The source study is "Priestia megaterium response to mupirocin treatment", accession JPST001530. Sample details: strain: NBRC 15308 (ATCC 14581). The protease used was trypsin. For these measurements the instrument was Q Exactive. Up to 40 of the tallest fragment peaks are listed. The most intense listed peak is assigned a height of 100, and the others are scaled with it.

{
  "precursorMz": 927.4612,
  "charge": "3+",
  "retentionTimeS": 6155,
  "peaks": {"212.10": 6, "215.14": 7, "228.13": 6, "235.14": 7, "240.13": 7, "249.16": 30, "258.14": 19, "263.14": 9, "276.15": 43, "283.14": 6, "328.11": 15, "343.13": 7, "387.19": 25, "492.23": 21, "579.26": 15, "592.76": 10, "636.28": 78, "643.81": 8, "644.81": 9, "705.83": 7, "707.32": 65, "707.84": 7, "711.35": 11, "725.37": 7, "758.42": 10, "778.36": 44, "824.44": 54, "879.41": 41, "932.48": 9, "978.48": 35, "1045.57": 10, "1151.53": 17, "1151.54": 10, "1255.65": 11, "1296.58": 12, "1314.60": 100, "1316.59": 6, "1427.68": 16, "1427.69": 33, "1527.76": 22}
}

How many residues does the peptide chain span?
25 residues.

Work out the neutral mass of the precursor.
2779.362 Da [(m/z − 1.00728) × 3].

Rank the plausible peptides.
1. LTLMEHVPDDYLVYIVTAAGSSEEK: secure

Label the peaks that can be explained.
215.14 -> b2 | 235.14 -> int. VY-28 | 258.14 -> y2-18 | 263.14 -> int. VY | 276.15 -> y2 | 328.11 -> int. PDD | 387.19 -> y3-18 | 492.23 -> y4 | 579.26 -> y5 | 636.28 -> y6 | 707.32 -> y7 | 725.37 -> b6 | 778.36 -> y8 | 824.44 -> b7 | 879.41 -> y9 | 978.48 -> y10 | 1151.54 -> b10 | 1296.58 -> b11-18 | 1314.60 -> b11 | 1427.69 -> b12

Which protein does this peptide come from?
MazG family protein (BG04_2352, A0A0B6AIS0), residues 173 to 197.